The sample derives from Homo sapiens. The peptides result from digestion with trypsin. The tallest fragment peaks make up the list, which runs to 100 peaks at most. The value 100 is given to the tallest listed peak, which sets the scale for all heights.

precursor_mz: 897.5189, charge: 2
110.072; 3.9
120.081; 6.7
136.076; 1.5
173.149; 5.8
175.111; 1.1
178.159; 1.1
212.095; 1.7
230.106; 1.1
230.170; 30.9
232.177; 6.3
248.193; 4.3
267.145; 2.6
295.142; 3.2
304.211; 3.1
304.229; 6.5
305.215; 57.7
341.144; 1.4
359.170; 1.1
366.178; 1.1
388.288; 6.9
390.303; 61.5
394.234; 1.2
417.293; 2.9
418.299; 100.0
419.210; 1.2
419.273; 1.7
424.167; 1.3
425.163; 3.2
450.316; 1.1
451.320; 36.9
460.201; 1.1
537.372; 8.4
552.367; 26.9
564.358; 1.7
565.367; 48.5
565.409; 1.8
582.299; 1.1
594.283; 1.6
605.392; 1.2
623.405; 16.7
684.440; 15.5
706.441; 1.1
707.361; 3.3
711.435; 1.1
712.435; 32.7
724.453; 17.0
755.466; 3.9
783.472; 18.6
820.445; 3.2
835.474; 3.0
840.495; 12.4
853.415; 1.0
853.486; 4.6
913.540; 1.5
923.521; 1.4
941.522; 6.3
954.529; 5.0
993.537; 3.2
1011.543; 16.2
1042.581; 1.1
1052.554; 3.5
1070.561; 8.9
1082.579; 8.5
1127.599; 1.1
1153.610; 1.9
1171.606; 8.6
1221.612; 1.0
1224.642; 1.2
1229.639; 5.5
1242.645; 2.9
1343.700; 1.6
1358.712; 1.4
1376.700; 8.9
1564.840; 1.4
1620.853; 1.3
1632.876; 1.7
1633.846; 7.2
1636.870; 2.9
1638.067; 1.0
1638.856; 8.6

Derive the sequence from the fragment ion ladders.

The precursor at m/z 897.5189 with charge 2+ has a neutral mass of 1793.023 Da.

From the C-terminus, the y series, with water plus one proton (19.018) as its origin:
y1 451.320: +432.302 = K(+304.21)
y2 552.367: +101.047 = T
y3 623.405: +71.038 = A
y4 724.453: +101.048 = T
Subtracting the last y ion from MH+: 1069.58 = an unread stretch

b series read N-terminus first; origin at a proton (1.007):
b1 418.299: +417.292 = L/I with the terminal +304.21
b2 565.367: +147.068 = F
b3 712.435: +147.068 = F
b4 783.472: +71.037 = A
b5 840.495: +57.023 = G

Given the precursor mass, the b ion at 840.495 and the y ion at 724.453 break bonds that are 230.09 apart: maybe E + T, or M + V; order not shown

These singly charged ions give only part of the sequence: [TMTpro]-LFFAG{230.09}TATK[TMTpro]. Mass does not tell L from I, so L stands for either.

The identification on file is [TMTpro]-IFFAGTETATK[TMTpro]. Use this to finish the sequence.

- TE: calculated 230.090, observed 230.09
Calculated mass 1793.022 Da; observed 1793.023 Da.

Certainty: 99%
Peaks accounted for:
  451.320 y(1)
  552.367 y(2)
  623.405 y(3)
  724.453 y(4)
  418.299 b(1)
  565.367 b(2)
  712.435 b(3)
  783.472 b(4)
  840.495 b(5)
  605.392 y(3)-H2O
  706.441 y(4)-H2O
  390.303 a(1)
  537.372 a(2)
  684.440 a(3)
  295.142 int FF
  366.178 int FFA
  120.081 Imm-F
  305.215 cleaved tag